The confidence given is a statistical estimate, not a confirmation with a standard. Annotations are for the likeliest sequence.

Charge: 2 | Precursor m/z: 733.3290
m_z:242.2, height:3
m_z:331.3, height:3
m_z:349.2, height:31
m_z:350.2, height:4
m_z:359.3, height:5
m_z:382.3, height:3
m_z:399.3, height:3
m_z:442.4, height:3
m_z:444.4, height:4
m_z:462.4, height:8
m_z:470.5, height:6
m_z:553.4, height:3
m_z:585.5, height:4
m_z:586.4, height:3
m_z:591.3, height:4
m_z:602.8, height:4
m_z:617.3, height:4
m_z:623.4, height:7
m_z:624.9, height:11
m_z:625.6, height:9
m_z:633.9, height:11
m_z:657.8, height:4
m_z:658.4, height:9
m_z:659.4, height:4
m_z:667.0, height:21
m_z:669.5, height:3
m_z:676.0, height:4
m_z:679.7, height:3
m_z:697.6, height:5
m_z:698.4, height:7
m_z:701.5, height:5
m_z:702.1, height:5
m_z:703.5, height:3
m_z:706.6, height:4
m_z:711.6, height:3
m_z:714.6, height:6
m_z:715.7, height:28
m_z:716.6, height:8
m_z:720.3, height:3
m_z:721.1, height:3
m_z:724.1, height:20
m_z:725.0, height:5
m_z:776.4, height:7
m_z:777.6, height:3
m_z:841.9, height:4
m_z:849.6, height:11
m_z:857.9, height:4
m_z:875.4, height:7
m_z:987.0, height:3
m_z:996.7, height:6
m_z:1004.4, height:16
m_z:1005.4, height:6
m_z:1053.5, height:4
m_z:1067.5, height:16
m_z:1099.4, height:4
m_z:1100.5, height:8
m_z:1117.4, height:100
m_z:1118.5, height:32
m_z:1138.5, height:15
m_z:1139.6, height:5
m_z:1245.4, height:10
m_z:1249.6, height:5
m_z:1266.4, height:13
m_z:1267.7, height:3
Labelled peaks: {"1117.4": "b10", "1118.5": "b10+i", "349.2": "y3", "667.0": "b12^2", "724.1": "precursor-H2O^2", "1067.5": "y9", "1004.4": "b9", "1138.5": "y10", "1266.4": "y11", "624.9": "y11-H2O^2", "849.6": "y7", "633.9": "y11^2", "1245.4": "b11", "462.4": "y4", "1100.5": "b10-NH3", "875.4": "b8", "1005.4": "b9+i", "1139.6": "y10+i", "1249.6": "y11-NH3", "444.4": "y4-H2O", "350.2": "y3+i", "591.3": "y5", "1099.4": "b10-H2O", "617.3": "b6", "382.3": "b4-NH3", "720.3": "y6", "399.3": "b4", "442.4": "a5"}
Best candidate: AQQAAM[+15.9949]EEELKSD (0.99)
PTMs: oxidation on M6
Monoisotopic mass: 1464.6402 Da
Share of listed intensity explained: 67%
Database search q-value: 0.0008
Species: Magallana gigas

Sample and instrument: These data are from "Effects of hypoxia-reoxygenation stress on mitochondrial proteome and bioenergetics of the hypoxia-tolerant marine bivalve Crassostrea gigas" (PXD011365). In terms of species, the sample is from Magallana gigas. The sample: material: gill mitochondria. Protein cleavage by trypsin. Frag. method: CID. Expect fragment mass errors of up to 0.5 m/z.